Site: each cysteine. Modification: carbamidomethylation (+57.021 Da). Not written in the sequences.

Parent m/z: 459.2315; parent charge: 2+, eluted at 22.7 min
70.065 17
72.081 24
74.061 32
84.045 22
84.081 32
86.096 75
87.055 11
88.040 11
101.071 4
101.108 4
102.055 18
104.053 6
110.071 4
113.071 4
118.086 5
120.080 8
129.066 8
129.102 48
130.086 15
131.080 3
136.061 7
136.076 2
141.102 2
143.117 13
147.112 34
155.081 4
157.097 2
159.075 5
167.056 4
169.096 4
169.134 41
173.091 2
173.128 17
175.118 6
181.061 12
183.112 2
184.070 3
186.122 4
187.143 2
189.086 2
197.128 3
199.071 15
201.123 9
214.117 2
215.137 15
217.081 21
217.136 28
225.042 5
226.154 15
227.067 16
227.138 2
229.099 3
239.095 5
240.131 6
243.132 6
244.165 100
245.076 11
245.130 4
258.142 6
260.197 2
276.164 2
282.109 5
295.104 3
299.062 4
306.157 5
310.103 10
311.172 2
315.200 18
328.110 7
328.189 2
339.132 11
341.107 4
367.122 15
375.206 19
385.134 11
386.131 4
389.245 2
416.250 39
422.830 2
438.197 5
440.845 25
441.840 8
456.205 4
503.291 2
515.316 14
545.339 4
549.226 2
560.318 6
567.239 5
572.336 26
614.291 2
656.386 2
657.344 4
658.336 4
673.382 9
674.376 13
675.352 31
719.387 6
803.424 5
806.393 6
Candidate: EDTGVTAPK (confidence 99%)
Molecular formula: C38H64N10O16
Matched intensity: 49%
Backbone bonds with an ion: 7 of 8
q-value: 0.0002
Source protein: Tricalbin-1 (TCB1, Q12466)
Protein's organism: Saccharomyces cerevisiae
Neutral mass: 916.448 Da
Residues whose order the peaks leave open: E1-D2
Fragment assignments:
m/z 70.065: imm P
m/z 72.081: imm V
m/z 74.061: imm T
m/z 84.045: imm E-H2O
m/z 84.081: imm K-NH3
m/z 88.040: imm D
m/z 101.108: imm K
m/z 102.055: a1
m/z 129.102: y1-H2O
m/z 130.086: y1-NH3
m/z 147.112: y1
m/z 217.081: a2
m/z 226.154: y2-H2O
m/z 227.067: b2-H2O
m/z 227.138: y2-NH3
m/z 240.131: internal-TGV-H2O
m/z 244.165: y2
m/z 245.076: b2
m/z 258.142: internal-TGV
m/z 315.200: y3
m/z 328.110: b3-H2O
m/z 328.189: y7-H2O++
m/z 385.134: b4-H2O
m/z 416.250: y4
m/z 515.316: y5
m/z 572.336: y6
m/z 673.382: y7

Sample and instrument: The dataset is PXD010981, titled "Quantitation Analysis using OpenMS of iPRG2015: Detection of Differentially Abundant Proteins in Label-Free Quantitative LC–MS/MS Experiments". The sample originates from Saccharomyces cerevisiae. Benchmark study testing how statistical analysis affects the detection of differentially abundant proteins in label-free LC-MS/MS. Four samples with a constant yeast tryptic digest background were spiked with six proteins at different known amounts, and each sample was analysed in three acquisitions. This project holds the OpenMS analysis exported to mzTab. Experimental condition: strain: S288c (ATCC 204508); material: tryptic digest of whole cells with spiked-in protein digests; spike-in mixture: sample 1. Proteolysis was carried out with trypsin. Instrument: Q Exactive; fragmentation: HCD.